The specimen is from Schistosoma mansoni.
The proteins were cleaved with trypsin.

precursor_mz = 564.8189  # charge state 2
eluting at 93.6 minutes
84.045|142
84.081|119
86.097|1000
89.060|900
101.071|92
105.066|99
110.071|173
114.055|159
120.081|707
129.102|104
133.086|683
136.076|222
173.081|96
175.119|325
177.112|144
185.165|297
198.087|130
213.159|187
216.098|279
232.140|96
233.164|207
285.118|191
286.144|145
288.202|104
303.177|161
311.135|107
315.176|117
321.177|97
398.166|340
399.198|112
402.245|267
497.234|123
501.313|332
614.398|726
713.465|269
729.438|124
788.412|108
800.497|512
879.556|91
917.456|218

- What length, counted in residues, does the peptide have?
  The peptide is 11 residues long.

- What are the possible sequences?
  [Acetyl]-ASQSVLVVAGR (probable)

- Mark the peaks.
  86.10,Imm-L/I
614.40,y_6
800.50,y_8
398.17,b_4-H2O
501.31,y_5
175.12,y_1
185.17,int VL-CO
216.10,int SQ
713.47,y_7
402.25,y_4
213.16,int VL
303.18,y_3
114.06,b_1
84.05,Imm-Q-NH3
198.09,int SQ-H2O
497.23,b_5-H2O
311.14,b_3-H2O
232.14,y_2
101.07,Imm-Q

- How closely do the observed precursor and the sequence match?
  The theoretical m/z is 564.8222, which gives an error of -5.9 ppm.

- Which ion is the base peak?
  At m/z 86.097: Imm-L/I, corresponding to the immonium ion of leucine or isoleucine.

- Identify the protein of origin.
  Erythrocyte membrane protein, putative (A0A5K4F7L8), residues 2 to 12.